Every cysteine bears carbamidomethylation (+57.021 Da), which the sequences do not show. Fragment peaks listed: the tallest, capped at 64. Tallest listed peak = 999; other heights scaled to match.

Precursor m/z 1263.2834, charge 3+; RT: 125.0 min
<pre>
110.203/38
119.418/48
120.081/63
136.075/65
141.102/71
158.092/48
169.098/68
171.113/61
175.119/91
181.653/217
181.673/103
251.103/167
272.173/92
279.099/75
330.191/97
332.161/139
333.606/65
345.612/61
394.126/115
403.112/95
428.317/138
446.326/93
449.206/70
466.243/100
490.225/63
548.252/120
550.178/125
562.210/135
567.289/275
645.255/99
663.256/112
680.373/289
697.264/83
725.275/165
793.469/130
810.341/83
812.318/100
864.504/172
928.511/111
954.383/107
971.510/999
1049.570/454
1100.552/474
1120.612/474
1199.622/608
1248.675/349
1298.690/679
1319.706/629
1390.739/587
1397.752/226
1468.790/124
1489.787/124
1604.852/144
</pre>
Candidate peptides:
* DYDPAYSAAFEAQLAQHAGELAAVVVEPVVQGAGGMR (90%)
PTMs: none | Formula: C167H255N45O54S | Theoretical neutral mass: 3786.8312 Da | Precursor error: -0.7 ppm | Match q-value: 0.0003 | Organism: Mycobacterium tuberculosis
Ions assigned: [(120.081, "F immonium"), (136.075, "Y immonium"), (141.102, "int PA-CO"), (158.092, "y1-NH3"), (169.098, "int PA"), (171.113, "int AV"), (175.119, "y1"), (251.103, "a2"), (279.099, "b2"), (332.161, "int PAY"), (394.126, "b3"), (548.252, "y6"), (562.210, "b5"), (725.275, "b6"), (812.318, "b7"), (954.383, "b9"), (971.510, "y10"), (1100.552, "y11"), (1199.622, "y12"), (1298.690, "y13"), (1397.752, "y14"), (1468.790, "y15")]
Probably mixed in: IFDDGDFLDVAAQAGQAIITGYAR (2+), giving y4 466.243, y5 567.289, y6 680.373, y10 1049.570, y11 1120.612, y12 1248.675, y13 1319.706, y14 1390.739

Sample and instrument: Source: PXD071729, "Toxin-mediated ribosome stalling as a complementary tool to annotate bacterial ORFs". The sample was sourced from Mycobacterium tuberculosis H37Rv. Cultures induced with anhydrotetracycline 36 h, labelled with azidohomoalanine 12 h; newly synthesized proteins captured on alkyne click-chemistry resin, on-column trypsin digestion; label-free LC-MS/MS on Orbitrap Eclipse. The proteins underwent trypsin digestion. What were the spectra measured on? Orbitrap Eclipse.